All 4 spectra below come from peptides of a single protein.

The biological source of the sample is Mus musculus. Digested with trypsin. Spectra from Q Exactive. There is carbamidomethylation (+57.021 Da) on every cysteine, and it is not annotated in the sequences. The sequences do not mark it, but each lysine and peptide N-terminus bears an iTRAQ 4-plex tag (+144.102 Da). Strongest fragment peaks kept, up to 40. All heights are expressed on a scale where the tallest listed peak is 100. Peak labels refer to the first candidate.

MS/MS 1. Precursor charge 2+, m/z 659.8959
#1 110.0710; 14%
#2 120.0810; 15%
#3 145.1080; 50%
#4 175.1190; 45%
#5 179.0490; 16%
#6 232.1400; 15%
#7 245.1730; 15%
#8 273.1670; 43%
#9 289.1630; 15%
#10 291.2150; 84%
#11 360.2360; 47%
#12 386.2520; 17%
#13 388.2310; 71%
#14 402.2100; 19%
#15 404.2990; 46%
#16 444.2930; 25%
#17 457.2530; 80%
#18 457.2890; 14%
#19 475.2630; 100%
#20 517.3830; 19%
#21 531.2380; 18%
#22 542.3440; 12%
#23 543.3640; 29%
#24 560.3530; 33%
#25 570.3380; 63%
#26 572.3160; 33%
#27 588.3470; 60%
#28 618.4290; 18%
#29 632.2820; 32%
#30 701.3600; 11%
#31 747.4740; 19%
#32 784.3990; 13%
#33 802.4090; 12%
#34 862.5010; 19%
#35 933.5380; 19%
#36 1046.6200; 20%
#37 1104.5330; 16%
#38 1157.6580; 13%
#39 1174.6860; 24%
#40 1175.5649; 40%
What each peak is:
intact tag: 145.11
a1: 245.17
b1: 273.17
y1: 291.22
b2: 386.25
y2: 404.30
b3: 457.29
y3: 517.38
b4: 572.32
y4: 618.43
b5: 701.36
y5: 747.47
b6-H2O: 784.40
b6: 802.41
y6: 862.50
y7: 933.54
y8: 1046.62
Peptide: QLADETLLK
How sure: 0.99

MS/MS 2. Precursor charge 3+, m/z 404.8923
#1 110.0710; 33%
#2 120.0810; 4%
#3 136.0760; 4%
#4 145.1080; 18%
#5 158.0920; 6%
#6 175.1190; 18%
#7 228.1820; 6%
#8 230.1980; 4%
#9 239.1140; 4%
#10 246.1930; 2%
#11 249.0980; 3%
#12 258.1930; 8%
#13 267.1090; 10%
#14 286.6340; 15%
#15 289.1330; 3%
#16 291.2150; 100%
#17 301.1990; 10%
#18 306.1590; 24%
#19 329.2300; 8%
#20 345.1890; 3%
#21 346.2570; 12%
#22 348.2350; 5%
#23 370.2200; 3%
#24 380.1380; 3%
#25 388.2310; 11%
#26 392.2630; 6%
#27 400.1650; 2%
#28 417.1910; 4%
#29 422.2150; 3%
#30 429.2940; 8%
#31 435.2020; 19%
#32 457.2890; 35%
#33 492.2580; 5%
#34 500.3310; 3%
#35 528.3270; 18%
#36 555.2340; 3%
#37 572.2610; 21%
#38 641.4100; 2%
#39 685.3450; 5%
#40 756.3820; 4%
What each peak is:
immonium H: 110.07
intact tag: 145.11
y1-NH3: 158.09
y1: 175.12
a1: 230.20
internal-HE-CO: 239.11
internal-HE-H2O: 249.10
b1: 258.19
internal-HE: 267.11
y4 2+: 286.63
y2-NH3: 289.13
y2: 306.16
b2: 329.23
y3-H2O: 417.19
a3: 429.29
y3: 435.20
b3: 457.29
a4: 500.33
b4: 528.33
y4-NH3: 555.23
y4: 572.26
b5: 641.41
y5: 685.35
y6: 756.38
Peptide: LAQALHEMR
How sure: 0.99

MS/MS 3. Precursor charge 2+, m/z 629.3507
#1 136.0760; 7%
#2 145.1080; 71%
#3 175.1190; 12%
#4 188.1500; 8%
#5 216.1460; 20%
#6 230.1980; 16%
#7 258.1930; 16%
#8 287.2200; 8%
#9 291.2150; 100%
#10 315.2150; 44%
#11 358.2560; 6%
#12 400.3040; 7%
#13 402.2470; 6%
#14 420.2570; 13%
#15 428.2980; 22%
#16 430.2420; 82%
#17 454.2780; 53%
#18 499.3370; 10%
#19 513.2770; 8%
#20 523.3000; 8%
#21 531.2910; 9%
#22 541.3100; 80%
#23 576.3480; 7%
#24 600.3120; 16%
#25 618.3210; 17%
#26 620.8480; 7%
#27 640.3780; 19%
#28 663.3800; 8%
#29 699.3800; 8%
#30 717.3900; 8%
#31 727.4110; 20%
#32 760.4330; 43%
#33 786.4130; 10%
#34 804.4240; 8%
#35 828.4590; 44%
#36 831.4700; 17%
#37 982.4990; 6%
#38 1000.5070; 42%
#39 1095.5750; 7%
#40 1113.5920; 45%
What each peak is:
immonium Y: 136.08
intact tag: 145.11
a1: 230.20
b1: 258.19
a2: 287.22
y1: 291.22
b2: 315.22
a3: 402.25
b3: 430.24
y2: 454.28
b4-H2O: 513.28
y3-H2O: 523.30
b4: 531.29
y3: 541.31
b5-H2O: 600.31
b5: 618.32
y4: 640.38
b6-H2O: 699.38
b6: 717.39
y5: 727.41
b7-H2O: 786.41
b7: 804.42
y6: 828.46
y8-H2O: 982.50
y8: 1000.51
Peptide: IGDTSVSYK
How sure: 0.99

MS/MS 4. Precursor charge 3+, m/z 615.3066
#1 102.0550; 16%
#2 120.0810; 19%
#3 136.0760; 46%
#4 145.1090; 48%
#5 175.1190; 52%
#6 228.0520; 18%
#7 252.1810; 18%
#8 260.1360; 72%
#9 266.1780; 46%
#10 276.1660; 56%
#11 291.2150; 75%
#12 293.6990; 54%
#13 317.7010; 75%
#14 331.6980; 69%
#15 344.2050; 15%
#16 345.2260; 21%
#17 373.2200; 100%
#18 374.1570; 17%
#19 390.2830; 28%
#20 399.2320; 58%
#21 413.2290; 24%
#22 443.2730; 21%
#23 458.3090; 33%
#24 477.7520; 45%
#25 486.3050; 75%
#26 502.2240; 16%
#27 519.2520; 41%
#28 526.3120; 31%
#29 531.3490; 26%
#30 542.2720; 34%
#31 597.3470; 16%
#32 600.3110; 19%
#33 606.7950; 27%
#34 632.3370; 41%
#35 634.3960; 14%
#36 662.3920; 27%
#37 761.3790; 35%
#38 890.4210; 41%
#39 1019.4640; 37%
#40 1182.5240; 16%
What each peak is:
immonium E: 102.06
immonium Y: 136.08
intact tag: 145.11
y1: 175.12
b2 2+: 266.18
y2: 276.17
b3 2+: 331.70
b4 2+: 413.23
b5 2+: 477.75
y4-NH3: 502.22
y4: 519.25
b2: 531.35
b6 2+: 542.27
b7 2+: 606.80
y5: 632.34
a3: 634.40
b3: 662.39
y6: 761.38
y7: 890.42
y8: 1019.46
y9: 1182.52
Peptide: KNMYEEEINETR
How sure: 0.99

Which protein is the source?
Lamin-B1 (Lmnb1, P14733).

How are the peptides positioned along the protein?
QLADETLLK (184-192), KNMYEEEINETR (210-221), LAQALHEMR (243-251), IGDTSVSYK (476-484).

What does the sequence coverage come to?
That is 39 of 588 residues, so 7%.